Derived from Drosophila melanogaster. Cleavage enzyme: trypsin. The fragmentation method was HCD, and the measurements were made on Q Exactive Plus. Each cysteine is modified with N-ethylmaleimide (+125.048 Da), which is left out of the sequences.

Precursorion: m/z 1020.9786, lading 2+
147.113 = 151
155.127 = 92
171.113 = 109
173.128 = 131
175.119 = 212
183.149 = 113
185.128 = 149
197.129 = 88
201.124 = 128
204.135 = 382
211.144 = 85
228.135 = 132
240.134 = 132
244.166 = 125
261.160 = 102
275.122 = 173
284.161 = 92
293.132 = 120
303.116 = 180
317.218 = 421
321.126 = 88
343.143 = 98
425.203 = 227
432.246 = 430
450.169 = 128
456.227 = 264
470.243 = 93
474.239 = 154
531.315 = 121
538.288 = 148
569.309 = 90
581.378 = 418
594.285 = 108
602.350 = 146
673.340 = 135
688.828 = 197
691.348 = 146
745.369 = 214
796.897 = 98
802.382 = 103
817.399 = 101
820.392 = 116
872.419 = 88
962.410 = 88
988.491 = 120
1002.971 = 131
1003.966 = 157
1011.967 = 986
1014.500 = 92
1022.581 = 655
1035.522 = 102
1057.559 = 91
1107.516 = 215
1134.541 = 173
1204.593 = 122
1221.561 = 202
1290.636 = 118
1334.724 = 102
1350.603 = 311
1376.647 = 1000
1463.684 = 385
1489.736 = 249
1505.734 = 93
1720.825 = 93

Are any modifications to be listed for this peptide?
Yes - an acetaldehyde adduct on the N-terminus and oxidation on M2.

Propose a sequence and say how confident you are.
1. (+26)-FM(ox)EKLENCNYAVDLGK - 0.90

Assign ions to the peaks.
y1 +K at 147.113, y2 +G at 204.135, y3 +L at 317.218, y4 +D at 432.246, y5 +V at 531.315, y6 +A at 602.350, y9 +CNY at 1107.516, y10 +N at 1221.561, y11 +E at 1350.603, y12 +L at 1463.684, y14 +EK at 1720.825, b2 +(+26)-FM(ox) at 321.126, b3 +E at 450.169, b5 +KL at 691.348, b6 +E at 820.392, b2-H2O at 303.116, b5-H2O at 673.340, b6-H2O at 802.382, a2 at 293.132, prec-H2O++ at 1011.967

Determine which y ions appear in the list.
y1, y2, y3, y4, y5, y6, y9, y10, y11, y12 and y14.

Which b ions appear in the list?
b2, b3, b5 and b6.

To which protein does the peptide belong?
SD23213p (Fim-RD, D0IQI3), residues 451 to 466 (shared; other genes: 2).

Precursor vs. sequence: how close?
Since the calculated m/z is 1020.9739, the error works out to +4.6 ppm.